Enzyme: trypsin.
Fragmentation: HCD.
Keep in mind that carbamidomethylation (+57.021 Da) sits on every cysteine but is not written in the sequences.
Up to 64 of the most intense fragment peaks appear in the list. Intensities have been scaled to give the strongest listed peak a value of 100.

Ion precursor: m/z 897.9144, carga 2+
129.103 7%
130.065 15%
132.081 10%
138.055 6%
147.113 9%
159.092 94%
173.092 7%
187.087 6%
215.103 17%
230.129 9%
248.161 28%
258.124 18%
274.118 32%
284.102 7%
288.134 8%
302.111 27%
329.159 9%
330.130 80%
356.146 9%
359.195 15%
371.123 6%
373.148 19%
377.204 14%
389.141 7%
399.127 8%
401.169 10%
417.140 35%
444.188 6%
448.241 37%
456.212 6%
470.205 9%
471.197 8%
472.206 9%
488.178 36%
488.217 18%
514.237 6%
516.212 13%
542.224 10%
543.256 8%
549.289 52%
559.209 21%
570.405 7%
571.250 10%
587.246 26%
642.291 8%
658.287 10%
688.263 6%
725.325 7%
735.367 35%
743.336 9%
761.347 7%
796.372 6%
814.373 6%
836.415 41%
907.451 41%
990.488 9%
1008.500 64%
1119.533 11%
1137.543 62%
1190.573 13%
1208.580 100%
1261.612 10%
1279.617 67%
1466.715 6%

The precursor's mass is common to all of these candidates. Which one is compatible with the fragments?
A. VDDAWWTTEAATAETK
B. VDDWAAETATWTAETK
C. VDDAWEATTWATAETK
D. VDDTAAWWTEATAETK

Best fit: B
Matched ions (b and y): 10 for A, 17 for B, 12 for C and 7 for D.

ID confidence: very strong, 99%
Interpreted peaks: 147.113 -> y1 | 248.161 -> y2 | 377.204 -> y3 | 448.241 -> y4 | 549.289 -> y5 | 735.367 -> y6 | 836.415 -> y7 | 907.451 -> y8 | 1008.500 -> y9 | 1137.543 -> y10 | 1208.580 -> y11 | 1279.617 -> y12 | 215.103 -> b2 | 330.130 -> b3 | 516.212 -> b4 | 587.246 -> b5 | 658.287 -> b6 | 129.103 -> y1-H2O | 359.195 -> y3-H2O | 990.488 -> y9-H2O | 1119.533 -> y10-H2O | 1190.573 -> y11-H2O | 1261.612 -> y12-H2O | 488.217 -> a4 | 173.092 -> int. TA | 230.129 -> int. WA-CO | 258.124 -> int. WA | 288.134 -> int. TW | 329.159 -> int. WAA | 373.148 -> int. DWA | 417.140 -> int. DDW | 444.188 -> int. DWAA | 488.178 -> int. DDWA | 159.092 -> immonium W